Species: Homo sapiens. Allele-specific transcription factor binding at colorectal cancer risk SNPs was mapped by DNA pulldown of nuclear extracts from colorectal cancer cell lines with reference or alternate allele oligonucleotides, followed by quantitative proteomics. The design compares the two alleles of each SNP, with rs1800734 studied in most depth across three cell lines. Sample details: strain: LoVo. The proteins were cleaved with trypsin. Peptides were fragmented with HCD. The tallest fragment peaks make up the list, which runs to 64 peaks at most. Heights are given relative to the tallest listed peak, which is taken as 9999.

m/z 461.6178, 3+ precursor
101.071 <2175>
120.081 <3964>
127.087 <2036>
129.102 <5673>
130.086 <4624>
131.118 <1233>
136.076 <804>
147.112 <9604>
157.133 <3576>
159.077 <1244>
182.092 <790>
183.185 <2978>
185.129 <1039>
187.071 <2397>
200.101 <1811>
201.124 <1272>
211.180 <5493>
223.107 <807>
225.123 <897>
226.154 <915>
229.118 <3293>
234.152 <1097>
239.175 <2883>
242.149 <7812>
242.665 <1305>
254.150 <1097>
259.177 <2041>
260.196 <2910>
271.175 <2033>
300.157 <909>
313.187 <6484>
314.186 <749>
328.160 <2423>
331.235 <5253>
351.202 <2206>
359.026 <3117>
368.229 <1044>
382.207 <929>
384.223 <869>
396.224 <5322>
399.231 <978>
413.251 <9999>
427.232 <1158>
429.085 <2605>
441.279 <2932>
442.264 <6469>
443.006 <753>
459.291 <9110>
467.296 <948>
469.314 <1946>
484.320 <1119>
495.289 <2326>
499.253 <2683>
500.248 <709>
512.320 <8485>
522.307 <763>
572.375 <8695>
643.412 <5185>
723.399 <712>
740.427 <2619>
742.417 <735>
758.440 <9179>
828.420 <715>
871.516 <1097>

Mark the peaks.
413.25 b3, 147.11 y1, 758.44 y7, 459.29 y4, 572.38 y5, 512.32 b4, 242.15 internal-LQ, 313.19 internal-ALQ, 442.26 y4-NH3, 129.10 a1, 396.22 b3-NH3, 331.24 y3, 643.41 y6, 130.09 y1-NH3, 157.13 internal-AL-CO, 229.12 internal-LD, 441.28 y4-H2O, 260.20 y2, 740.43 b6, 187.07 internal-DA, 495.29 b4-NH3, 101.07 immonium Q, 469.31 internal-QKVL, 200.10 internal-QA, 201.12 internal-LD-CO, 159.08 internal-DA-CO, 484.32 a4, 871.52 y8, 185.13 internal-AL, 300.16 internal-LDA, 384.22 internal-ALQA, 723.40 b6-NH3

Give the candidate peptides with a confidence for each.
[+43.0058]-LQKVLDALQAIK
Reliability: 98%